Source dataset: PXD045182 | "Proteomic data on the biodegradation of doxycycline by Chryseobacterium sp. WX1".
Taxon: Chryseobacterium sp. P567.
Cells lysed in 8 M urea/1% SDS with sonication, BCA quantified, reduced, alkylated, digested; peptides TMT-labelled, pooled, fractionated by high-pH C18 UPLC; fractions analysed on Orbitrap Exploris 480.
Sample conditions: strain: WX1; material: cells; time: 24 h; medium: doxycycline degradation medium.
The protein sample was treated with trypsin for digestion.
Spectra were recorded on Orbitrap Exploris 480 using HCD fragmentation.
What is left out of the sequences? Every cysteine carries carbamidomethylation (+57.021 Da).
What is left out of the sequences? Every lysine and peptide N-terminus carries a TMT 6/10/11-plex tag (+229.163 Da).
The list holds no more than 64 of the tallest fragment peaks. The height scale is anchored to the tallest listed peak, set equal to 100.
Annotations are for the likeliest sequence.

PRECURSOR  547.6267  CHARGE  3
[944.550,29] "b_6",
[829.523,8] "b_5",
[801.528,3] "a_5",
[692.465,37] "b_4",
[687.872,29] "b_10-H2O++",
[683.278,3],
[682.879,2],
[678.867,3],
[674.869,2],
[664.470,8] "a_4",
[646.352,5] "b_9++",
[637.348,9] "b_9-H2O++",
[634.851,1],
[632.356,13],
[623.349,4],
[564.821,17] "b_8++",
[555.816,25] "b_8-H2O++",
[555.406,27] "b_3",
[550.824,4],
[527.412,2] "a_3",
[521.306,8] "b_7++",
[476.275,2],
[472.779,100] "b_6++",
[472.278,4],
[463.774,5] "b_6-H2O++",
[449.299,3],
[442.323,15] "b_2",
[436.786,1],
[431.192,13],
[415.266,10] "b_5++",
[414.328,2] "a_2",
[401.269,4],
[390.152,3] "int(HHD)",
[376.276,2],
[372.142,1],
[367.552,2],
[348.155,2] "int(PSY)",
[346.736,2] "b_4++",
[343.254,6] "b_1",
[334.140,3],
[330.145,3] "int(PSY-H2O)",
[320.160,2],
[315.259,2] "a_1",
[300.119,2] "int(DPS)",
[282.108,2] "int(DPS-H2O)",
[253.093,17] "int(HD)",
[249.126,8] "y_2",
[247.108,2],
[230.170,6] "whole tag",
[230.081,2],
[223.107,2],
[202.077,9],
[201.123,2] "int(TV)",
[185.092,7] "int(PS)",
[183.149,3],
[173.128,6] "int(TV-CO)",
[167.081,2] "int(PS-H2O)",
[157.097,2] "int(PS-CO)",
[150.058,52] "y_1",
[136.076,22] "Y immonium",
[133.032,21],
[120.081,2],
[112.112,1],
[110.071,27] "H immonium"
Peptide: LVIHHDPSYTVM
Estimated confidence: high
Bonds covered: 11 of 11
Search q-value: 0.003
Cleavage: one end was not made by the enzyme